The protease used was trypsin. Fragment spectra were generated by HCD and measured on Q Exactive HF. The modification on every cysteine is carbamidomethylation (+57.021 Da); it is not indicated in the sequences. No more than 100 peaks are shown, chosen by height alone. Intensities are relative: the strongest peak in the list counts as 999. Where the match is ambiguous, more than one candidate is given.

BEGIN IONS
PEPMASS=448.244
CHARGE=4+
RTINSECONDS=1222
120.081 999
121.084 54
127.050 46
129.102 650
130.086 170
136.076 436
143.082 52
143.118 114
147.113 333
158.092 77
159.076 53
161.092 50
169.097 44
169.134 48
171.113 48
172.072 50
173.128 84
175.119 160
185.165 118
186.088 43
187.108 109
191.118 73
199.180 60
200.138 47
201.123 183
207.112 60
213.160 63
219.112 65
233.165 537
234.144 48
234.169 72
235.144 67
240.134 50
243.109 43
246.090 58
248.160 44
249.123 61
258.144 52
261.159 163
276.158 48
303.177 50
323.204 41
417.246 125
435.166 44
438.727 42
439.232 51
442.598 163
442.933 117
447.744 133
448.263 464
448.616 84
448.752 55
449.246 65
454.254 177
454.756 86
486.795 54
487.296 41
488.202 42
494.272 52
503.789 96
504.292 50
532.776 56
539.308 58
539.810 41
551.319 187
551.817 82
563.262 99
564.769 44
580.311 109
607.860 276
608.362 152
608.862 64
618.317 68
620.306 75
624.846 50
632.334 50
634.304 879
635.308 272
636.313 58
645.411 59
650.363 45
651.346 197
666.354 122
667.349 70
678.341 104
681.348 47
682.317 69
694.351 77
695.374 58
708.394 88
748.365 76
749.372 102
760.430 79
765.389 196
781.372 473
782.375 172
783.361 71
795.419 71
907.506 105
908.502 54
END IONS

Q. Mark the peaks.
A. F immonium = 120.081, F immonium M+1 = 121.084, y(1)-H2O = 129.102, y(1)-NH3 = 130.086, y(1) = 147.113, a(2) = 185.165, b(2) = 213.160, internal-GNA = 243.109, y(7)^3 = 303.177, y(5)^2 = 323.204, y(7)^2 = 454.254, y(7)^2 M+1 = 454.756, y(8)^2 = 503.789, y(8)^2 M+1 = 504.292, y(9)^2 = 539.308, y(9)^2 M+1 = 539.810, y(11)^2 = 624.846, y(5) = 645.411, y(6) = 760.430, y(7) = 907.506, y(7) M+1 = 908.502

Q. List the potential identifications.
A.
#1 IVNSQGNAVFDDKVRK (prob. 99%)

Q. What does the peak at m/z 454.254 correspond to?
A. m/z 454.254 is due to y(7)^2, that is, the last 7 residues (FDDKVRK), charge 2+.